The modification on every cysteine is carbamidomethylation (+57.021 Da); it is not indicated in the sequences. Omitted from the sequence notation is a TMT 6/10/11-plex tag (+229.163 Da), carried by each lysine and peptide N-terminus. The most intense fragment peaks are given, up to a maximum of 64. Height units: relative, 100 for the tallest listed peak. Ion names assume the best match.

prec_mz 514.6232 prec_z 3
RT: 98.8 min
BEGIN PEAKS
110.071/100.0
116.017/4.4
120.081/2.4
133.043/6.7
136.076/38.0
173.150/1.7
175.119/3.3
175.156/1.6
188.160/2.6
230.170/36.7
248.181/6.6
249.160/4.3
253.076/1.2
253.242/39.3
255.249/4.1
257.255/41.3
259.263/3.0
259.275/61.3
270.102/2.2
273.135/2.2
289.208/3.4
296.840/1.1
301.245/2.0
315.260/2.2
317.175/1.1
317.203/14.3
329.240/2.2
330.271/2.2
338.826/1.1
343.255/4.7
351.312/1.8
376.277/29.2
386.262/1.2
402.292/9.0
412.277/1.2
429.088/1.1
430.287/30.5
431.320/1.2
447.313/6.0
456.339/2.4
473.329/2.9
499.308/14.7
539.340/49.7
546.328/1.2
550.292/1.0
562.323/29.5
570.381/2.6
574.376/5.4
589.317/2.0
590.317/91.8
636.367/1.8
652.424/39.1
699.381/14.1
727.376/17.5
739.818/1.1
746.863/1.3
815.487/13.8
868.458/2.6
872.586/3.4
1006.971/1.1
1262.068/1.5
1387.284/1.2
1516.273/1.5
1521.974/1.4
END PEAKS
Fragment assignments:
376.28	y1 +K
539.34	y2 +Y
652.42	y3 +L
815.49	y4 +Y
317.20	b1 +S
430.29	b2 +L
590.32	b3 +C
727.38	b4 +H
412.28	b2-H2O
289.21	a1
402.29	a2
562.32	a3
699.38	a4
110.07	imm(H)
133.04	imm(C(cam))
136.08	imm(Y)
230.17	tag ion
First choice: SLCHYLYK (99%)
Modified residues: only the fixed ones; Calculated monoisotopic mass: 1540.8478 Da; Mass error: +0.0 ppm; Share of listed intensity explained: 67%; Cleavages seen: 7 of 7; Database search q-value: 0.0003; Precursor neutral mass: 1540.848 Da; Residues the ladder does not order: none

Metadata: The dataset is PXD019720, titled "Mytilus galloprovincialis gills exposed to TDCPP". The sample was prepared from Mytilus galloprovincialis. For digestion, trypsin was used. Note that the instrument was LTQ Orbitrap Elite.